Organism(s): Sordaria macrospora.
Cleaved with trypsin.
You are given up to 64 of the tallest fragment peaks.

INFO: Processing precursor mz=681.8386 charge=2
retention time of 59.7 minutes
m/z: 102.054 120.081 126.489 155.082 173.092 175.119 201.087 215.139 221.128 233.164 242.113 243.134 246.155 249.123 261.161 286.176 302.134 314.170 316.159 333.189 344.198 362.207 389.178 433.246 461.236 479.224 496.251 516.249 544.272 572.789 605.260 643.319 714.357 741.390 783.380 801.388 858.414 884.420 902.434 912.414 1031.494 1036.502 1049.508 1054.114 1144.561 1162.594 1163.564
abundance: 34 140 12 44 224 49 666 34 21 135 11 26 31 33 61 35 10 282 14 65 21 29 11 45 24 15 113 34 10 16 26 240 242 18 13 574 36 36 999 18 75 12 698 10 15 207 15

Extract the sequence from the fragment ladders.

In neutral form, the 2+ precursor at m/z 681.8386 has a mass of 1361.663 Da.

y ions in order from the C-terminus, measured from water plus a proton (19.018):
y1 175.119: +156.101 = R
y2 246.155: +71.036 = A
y3 333.189: +87.034 = S
y4 496.251: +163.062 = Y
y5 643.319: +147.068 = F
y6 714.357: +71.038 = A
y7 801.388: +87.031 = S
y8 902.434: +101.046 = T
y9 1049.508: +147.074 = F
y10 1162.594: +113.086 = L/I
Subtracting the last y ion from MH+: 200.08 = a gap that fits A + E (order open)

b series (read from the N-terminus; start 1.007, a proton):
b2 201.087: +200.080 = a gap that fits A + E (order open)
b3 314.170: +113.083 = L/I
b4 461.236: +147.066 = F

What the steps support is <gap 200.080>LFTSAFYSAR; they leave the rest open. L = Leu or Ile.

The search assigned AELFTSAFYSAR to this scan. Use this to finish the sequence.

AE weighs 200.080, for the gap of 200.080.
Whole peptide: calculated 1361.662 Da, measured 1361.663.

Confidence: high, 99%
Marked peaks: 102.054 imm E, 120.081 imm F, 173.092 a2, 175.119 y1, 201.087 b2, 215.139 internal-EL-CO, 221.128 internal-FT-CO, 233.164 internal-LF-CO, 243.134 internal-EL, 246.155 y2, 249.123 internal-FT, 261.161 internal-LF, 286.176 a3, 314.170 b3, 316.159 y3-NH3, 333.189 y3, 344.198 internal-LFT-H2O, 362.207 internal-LFT, 433.246 a4, 461.236 b4, 479.224 y4-NH3, 496.251 y4, 516.249 y9-H2O²⁺, 544.272 b5-H2O, 572.789 y10-H2O²⁺, 643.319 y5, 714.357 y6, 783.380 y7-H2O, 801.388 y7, 884.420 y8-H2O, 902.434 y8, 1031.494 y9-H2O, 1049.508 y9, 1162.594 y10